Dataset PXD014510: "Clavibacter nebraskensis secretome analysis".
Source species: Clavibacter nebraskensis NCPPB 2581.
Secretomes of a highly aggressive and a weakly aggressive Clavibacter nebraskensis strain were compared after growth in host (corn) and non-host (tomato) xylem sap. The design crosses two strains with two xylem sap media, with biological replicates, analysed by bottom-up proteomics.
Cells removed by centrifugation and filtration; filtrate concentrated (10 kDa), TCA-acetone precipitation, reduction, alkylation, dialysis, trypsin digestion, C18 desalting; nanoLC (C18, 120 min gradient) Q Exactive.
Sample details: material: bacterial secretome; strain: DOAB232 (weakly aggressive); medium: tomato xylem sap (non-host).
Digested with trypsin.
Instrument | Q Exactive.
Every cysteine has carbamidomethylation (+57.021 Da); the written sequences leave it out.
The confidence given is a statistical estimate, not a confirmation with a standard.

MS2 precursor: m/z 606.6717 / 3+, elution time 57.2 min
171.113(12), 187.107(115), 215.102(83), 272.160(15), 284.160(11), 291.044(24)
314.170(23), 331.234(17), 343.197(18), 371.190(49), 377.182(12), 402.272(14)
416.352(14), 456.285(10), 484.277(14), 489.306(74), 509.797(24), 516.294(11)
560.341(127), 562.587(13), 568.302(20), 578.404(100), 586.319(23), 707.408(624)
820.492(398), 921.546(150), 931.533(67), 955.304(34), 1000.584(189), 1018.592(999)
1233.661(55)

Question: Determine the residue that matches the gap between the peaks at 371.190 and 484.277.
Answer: Here the gap is 113.087, a match for leucine or isoleucine (L/I) with its residue mass of 113.084.

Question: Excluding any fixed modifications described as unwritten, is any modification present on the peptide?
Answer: Nope.

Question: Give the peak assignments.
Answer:
- y3, 331.234
- y4, 402.272
- y5, 489.306
- y6, 560.341
- y7, 707.408
- y8, 820.492
- y9, 921.546
- y10, 1018.592
- y10^2, 509.797
- y12, 1233.661
- b2, 215.102
- b3, 314.170
- b4, 371.190
- b5, 484.277
- y6-NH3^2, 272.160
- y10-H2O, 1000.584
- a2, 187.107
- a4, 343.197
- a5, 456.285
- GI internal, 171.113
- FASA internal, 377.182

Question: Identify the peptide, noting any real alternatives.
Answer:
* DVVGITTNPTIFASALAK (99%)